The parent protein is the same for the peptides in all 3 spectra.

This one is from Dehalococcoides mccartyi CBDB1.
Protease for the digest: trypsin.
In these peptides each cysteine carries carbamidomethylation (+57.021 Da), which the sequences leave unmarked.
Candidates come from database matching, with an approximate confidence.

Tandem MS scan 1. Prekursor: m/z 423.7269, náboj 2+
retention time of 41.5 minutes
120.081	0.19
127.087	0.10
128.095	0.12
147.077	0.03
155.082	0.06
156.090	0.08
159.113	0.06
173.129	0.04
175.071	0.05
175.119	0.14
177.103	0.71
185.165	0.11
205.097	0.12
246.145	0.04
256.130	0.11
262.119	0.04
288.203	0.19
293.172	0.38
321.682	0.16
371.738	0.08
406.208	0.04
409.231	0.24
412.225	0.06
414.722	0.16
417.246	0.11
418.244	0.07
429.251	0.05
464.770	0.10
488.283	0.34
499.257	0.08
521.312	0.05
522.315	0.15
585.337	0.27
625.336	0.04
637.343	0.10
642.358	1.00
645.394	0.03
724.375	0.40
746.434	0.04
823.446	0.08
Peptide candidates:
  GFGPAEIR: very high
Marked peaks: 175.119 [y1], 288.203 [y2], 417.246 [y3], 488.283 [y4], 585.337 [y5], 293.172 [y5++], 642.358 [y6], 321.682 [y6++], 205.097 [b2], 262.119 [b3], 625.336 [y6-NH3], 177.103 [a2], 414.722 [precursor-H2O++], 127.087 [int(GP-CO)], 155.082 [int(GP)], 120.081 [immonium F]

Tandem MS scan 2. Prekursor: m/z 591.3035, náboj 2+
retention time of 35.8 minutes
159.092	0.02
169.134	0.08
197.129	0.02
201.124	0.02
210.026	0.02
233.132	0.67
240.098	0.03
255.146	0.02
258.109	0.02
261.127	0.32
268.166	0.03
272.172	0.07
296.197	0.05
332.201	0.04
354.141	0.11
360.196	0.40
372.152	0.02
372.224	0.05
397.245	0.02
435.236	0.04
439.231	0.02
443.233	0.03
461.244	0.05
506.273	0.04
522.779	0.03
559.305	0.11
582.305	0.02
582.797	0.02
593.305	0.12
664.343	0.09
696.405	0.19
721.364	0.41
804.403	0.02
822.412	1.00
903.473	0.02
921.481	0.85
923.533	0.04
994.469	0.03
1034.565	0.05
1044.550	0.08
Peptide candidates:
  M(ox)IVTGASAYPR: very high
Marked peaks: 272.172 [y2], 435.236 [y3], 506.273 [y4], 593.305 [y5], 664.343 [y6], 721.364 [y7], 822.412 [y8], 921.481 [y9], 1034.565 [y10], 261.127 [b2], 360.196 [b3], 461.244 [b4], 255.146 [y2-NH3], 804.403 [y8-H2O], 903.473 [y9-H2O], 197.129 [b2-CH4SO], 296.197 [b3-CH4SO], 397.245 [b4-CH4SO], 443.233 [b4-H2O], 233.132 [a2], 332.201 [a3], 559.305 [precursor-CH4SO++], 201.124 [int(VT)]
Further peaks fit a co-eluting peptide: EQNLPLNPQK, charge 2, m/z 590.82; its peaks: 258.109 [b2], 372.152 [b3], 372.224 [y3], 696.405 [y6], 923.533 [y8]

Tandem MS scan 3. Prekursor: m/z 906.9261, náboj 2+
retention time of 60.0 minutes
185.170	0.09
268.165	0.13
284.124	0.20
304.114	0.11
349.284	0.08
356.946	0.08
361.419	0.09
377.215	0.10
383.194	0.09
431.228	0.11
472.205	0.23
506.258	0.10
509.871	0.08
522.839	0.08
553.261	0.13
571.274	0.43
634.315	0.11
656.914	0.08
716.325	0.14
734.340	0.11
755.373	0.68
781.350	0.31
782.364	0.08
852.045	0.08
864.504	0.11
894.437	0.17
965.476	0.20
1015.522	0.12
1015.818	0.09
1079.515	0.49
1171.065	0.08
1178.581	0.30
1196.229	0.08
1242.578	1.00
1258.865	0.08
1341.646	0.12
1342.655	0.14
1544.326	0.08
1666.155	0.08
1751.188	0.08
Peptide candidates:
  TSDPAVYNAIM(ox)QETTR: very high
Marked peaks: 377.215 [y3], 506.258 [y4], 634.315 [y5], 781.350 [y6], 894.437 [y7], 965.476 [y8], 1079.515 [y9], 1242.578 [y10], 1341.646 [y11], 755.373 [y13++], 304.114 [b3], 472.205 [b5], 571.274 [b6], 734.340 [b7], 1015.522 [y9-CH4SO], 1178.581 [y10-CH4SO], 553.261 [b6-H2O], 716.325 [b7-H2O], 268.165 [int(PAV)], 284.124 [int(DPA)], 383.194 [int(DPAV)], 431.228 [int(PAVY)], 1342.655 [y11 isotope]

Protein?
Serine hydroxymethyltransferase (glyA, Q3ZZG3).

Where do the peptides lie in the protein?
TSDPAVYNAIMQETTR (6-21), MIVTGASAYPR (166-176), GFGPAEIR (368-375).

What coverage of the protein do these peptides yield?
The coverage comes to 35 of 415 residues, or 8%.